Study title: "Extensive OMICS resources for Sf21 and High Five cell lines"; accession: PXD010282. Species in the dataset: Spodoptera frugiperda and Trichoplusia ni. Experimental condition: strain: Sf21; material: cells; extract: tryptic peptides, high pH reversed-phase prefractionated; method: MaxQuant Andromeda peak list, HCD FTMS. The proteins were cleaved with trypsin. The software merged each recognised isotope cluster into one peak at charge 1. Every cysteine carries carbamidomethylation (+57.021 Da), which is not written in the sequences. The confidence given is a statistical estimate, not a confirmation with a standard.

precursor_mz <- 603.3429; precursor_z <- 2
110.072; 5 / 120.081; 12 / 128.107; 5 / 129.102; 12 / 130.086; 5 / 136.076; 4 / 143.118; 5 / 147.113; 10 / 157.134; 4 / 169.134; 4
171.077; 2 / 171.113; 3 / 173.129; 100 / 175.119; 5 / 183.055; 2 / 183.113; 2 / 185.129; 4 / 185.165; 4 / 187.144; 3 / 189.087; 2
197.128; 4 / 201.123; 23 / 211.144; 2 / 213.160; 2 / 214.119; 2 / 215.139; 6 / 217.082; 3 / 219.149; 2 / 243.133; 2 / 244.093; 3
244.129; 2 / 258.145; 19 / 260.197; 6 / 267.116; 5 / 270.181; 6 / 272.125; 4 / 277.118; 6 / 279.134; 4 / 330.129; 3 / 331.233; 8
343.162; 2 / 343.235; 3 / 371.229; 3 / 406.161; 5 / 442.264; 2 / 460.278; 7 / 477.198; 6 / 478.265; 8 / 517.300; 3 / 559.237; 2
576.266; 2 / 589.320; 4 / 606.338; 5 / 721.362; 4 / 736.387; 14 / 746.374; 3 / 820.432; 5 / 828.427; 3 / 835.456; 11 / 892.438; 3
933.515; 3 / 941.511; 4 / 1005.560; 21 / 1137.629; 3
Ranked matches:
1) TVGLVFEEALK, 0.99
Modified residues: none | Precursor error: +0.8 ppm | Intensity explained: 71% | Cleavages seen: 9 of 10 | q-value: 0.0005 | Stretches of unproven order: T1-V2
Fragment assignments: 147.11 y1 +K | 260.20 y2 +L | 331.23 y3 +A | 460.28 y4 +E | 589.32 y5 +E | 736.39 y6 +F | 835.46 y7 +V | 1005.56 y9 +GL | 201.12 b2 +TV | 258.15 b3 +G | 371.23 b4 +L | 129.10 y1-H2O | 130.09 y1-NH3 | 442.26 y4-H2O | 183.11 b2-H2O | 173.13 a2 | 343.24 a4 | 143.12 internal GL-CO | 157.13 internal AL-CO | 171.11 internal GL | 185.13 internal AL | 185.17 internal LV-CO | 213.16 internal LV | 270.18 internal VGL | 277.12 internal FE | 330.13 internal EEA | 406.16 internal FEE | 477.20 internal FEEA | 120.08 imm. F